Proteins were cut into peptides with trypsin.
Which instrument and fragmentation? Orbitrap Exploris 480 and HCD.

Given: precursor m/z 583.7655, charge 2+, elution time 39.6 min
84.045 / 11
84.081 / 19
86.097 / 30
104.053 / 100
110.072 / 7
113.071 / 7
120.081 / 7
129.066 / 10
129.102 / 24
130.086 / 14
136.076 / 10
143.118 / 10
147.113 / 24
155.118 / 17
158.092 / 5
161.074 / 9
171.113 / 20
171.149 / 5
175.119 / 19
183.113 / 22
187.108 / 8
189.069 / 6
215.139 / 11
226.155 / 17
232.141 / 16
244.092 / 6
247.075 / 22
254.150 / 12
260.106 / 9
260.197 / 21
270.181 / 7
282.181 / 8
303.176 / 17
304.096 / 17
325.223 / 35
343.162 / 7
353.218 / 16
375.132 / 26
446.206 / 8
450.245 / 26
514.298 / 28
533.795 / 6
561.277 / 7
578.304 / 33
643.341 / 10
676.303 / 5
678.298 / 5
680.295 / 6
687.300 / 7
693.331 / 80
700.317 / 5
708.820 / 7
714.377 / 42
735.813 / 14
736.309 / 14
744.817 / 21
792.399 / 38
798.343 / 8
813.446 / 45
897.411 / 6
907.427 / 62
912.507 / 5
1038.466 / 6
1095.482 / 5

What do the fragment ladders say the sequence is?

The precursor sits at m/z 583.7655 with charge 2+, so the neutral mass is 1165.516 Da.

y series, C-terminal end first, starting from the mass of water plus a proton (19.018):
y1 175.119: +156.101 = R
y2 232.141: +57.022 = G
y3 303.176: +71.035 = A
y4 450.245: +147.069 = F
y5 578.304: +128.059 = Q
y6 693.331: +115.027 = D
y7 792.399: +99.068 = V
y8 907.427: +115.028 = D
y9 1038.466: +131.039 = M
y10 1095.482: +57.016 = G
What remains between the final y ion and the whole peptide (MH+)? 71.04 = A

b ladder (N-terminus first), start = proton (1.007):
b? 129.066: +128.059 = a gap that could be Q, or A + G
b? 260.106: +131.040 = M
b? 375.132: +115.026 = D

Match = AGMDVDQFAGR, mass (calc.) = 1165.519 Da.

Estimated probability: 99%
Marked peaks:
84.045: immonium Q-NH3
104.053: immonium M
120.081: immonium F
129.066: b2
158.092: y1-NH3
161.074: int(GM-CO)
175.119: y1
189.069: int(GM)
232.141: y2
244.092: int(DQ)
247.075: int(MD)
260.106: b3
303.176: y3
304.096: int(GMD)
343.162: int(VDQ)
375.132: b4
450.245: y4
561.277: y5-NH3
578.304: y5
676.303: y6-NH3
693.331: y6
792.399: y7
907.427: y8
1038.466: y9
1095.482: y10